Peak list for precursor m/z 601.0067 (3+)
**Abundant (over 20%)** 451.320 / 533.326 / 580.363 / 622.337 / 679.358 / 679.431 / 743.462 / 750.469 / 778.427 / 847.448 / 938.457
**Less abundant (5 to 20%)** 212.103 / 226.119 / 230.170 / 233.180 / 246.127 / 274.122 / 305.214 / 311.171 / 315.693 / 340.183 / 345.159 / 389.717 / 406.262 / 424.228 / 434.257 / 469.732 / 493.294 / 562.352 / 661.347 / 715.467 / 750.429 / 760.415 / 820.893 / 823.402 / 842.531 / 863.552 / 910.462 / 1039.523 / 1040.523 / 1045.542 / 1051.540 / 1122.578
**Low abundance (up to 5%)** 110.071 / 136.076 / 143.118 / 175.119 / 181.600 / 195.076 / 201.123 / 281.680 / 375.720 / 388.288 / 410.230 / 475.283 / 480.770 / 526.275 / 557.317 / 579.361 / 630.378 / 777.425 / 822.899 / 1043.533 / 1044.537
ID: (tmtpro)-TSEGVC(cam)LAVEK(tmtpro) 0.99
Elemental formula: C65[13C]14H135N15[15N]4O25S | Error: +1.9 ppm | Explained intensity: 65% | Bonds covered: 10 of 10 | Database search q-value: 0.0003 | Protein's organism: Mus musculus | Measured neutral mass: 1799.998 Da
Fragment ions: b5 at 778.427; y2 at 580.363; b4 at 679.358; b6 at 938.457; y1 at 451.320; y3 at 679.431; y4 at 750.469; b3 at 622.337; y2-H2O at 562.352; a5 at 750.429; b8 at 1122.578; int C(cam)L-CO at 246.127; int C(cam)LA at 345.159; tag ion at 305.214; b7 at 1051.540; b1 at 406.262; a6 at 910.462; y5 at 863.552; b2 at 493.294; b5-H2O at 760.415; int C(cam)L at 274.122; b4-H2O at 661.347; y2-H2O++ at 281.680; b2-H2O at 475.283

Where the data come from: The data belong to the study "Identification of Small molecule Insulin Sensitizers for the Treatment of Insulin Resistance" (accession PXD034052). This sample is of Mus musculus origin. The study develops a luminescence-based high-throughput assay for GLUT4 translocation and identifies a small-molecule insulin sensitizer that acts through Unc119 proteins, independently of PPAR. Proteomics samples were TMTpro 16-plex labelled, pooled and fractionated, so each run holds a mix of conditions. The sample: multiplex: pooled TMTpro-16plex channels of mixed experimental conditions. Cleaved with trypsin. Acquisition details: instrument Orbitrap Eclipse, fragmentation HCD.